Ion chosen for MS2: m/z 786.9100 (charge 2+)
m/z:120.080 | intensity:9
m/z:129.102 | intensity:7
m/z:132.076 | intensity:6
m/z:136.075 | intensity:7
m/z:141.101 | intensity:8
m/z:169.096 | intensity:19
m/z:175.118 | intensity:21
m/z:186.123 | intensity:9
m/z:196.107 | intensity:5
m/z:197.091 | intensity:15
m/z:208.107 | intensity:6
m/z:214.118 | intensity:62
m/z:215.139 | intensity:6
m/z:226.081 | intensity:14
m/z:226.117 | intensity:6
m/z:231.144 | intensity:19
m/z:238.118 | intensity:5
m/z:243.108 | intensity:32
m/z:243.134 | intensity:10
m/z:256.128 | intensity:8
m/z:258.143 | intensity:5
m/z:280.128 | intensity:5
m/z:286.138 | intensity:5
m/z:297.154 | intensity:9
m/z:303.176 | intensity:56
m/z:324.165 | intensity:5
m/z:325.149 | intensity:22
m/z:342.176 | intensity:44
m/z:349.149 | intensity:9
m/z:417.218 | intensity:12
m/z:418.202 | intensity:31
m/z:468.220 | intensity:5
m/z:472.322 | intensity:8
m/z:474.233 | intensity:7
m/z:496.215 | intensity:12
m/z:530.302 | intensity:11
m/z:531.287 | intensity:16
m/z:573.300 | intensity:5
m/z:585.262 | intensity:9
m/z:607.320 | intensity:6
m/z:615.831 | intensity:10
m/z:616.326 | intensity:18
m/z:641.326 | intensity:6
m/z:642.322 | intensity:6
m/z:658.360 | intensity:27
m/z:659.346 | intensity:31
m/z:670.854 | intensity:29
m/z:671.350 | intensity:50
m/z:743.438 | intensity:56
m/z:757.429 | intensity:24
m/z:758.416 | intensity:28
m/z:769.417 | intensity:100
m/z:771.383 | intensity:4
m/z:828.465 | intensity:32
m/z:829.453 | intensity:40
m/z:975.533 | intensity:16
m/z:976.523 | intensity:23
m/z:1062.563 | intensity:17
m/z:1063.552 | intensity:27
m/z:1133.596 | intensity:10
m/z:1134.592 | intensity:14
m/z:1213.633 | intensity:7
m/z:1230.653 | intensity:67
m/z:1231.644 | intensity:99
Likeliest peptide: VNQPASFAVQLN(+0.98)GAR 98%
Elemental formula: C68H109N21O22 | Monoisotopic mass: 1571.8056 Da | Organism: Homo sapiens | Residues whose order the peaks leave open: V1-N2, G13-A14
Interpreted peaks:
120.080,Imm-F
141.101,internal PA-CO
169.096,internal PA
175.118,y(1)
186.123,a(2)
196.107,b(2)-H2O
197.091,b(2)-NH3
214.118,b(2)
226.117,internal QP
238.118,internal PAS-H2O
243.108,internal NQ
256.128,internal PAS
286.138,internal LN(+0.98)G
297.154,internal QPA
303.176,y(3)
324.165,b(3)-H2O
325.149,b(3)-NH3
342.176,b(3)
418.202,y(4)
474.233,internal PASFA
531.287,y(5)
573.300,internal PASFAV
607.320,y(12)-H2O^2
616.326,y(12)^2
642.322,y(6)-NH3
659.346,y(6)
671.350,y(13)-H2O^2
758.416,y(7)
829.453,y(8)
976.523,y(9)
1063.552,y(10)
1134.592,y(11)
1213.633,y(12)-H2O
1231.644,y(12)

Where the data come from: Origin (species): Homo sapiens. Sample details: material: glioblastoma cell line cells. Ions fragmented via HCD.